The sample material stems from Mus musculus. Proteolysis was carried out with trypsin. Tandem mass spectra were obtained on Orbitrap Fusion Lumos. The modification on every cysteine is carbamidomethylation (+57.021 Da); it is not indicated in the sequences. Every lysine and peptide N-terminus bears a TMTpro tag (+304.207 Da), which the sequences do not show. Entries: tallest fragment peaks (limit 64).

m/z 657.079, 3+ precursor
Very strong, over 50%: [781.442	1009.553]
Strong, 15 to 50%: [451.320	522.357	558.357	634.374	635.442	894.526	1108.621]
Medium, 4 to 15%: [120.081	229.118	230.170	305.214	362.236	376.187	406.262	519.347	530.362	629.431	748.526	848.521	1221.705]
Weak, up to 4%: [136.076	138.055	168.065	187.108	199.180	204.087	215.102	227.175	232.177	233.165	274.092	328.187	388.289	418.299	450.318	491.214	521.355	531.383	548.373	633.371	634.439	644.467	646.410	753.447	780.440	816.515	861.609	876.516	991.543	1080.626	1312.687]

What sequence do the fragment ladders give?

The precursor is at m/z 657.079, its charge is 3+, and its neutral mass is 1968.215 Da.

y series read C-terminus first; origin at water plus a proton (19.018):
y1 451.320: +432.302 = K(+304.21)
y2 522.357: +71.037 = A
y3 635.442: +113.085 = L/I
y4 748.526: +113.084 = L/I
y5 861.609: +113.083 = L/I
From the end of the y ladder to the whole peptide (MH+): 1107.61 = a gap, not read here

b series from the N-terminal end, starting value H+ (1.007):
b1 406.262: +405.255 = T with the terminal +304.21
b2 519.347: +113.085 = L/I
b3 634.374: +115.027 = D
b4 781.442: +147.068 = F
b5 894.526: +113.084 = L/I
b6 1009.553: +115.027 = D
b7 1108.621: +99.068 = V
b8 1221.705: +113.084 = L/I

Matched to TLDFIDVLLLAK, 1968.216 Da calc. Note that the steps do not separate L from I.

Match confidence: high
Matched peaks: 1009.553 b6; 781.442 b4; 522.357 y2; 634.374 b3; 451.320 y1; 894.526 b5; 635.442 y3; 1108.621 b7; 120.081 F immonium; 748.526 y4; 229.118 int LD; 376.187 int LDF; 519.347 b2; 305.214 tag ion; 1221.705 b8; 406.262 b1; 199.180 int LL-CO; 187.108 int DV-CO; 227.175 int LL; 753.447 a4; 861.609 y5; 991.543 b6-H2O; 1080.626 a7; 491.214 int DFID; 215.102 int DV; 876.516 b5-H2O; 328.187 int IDV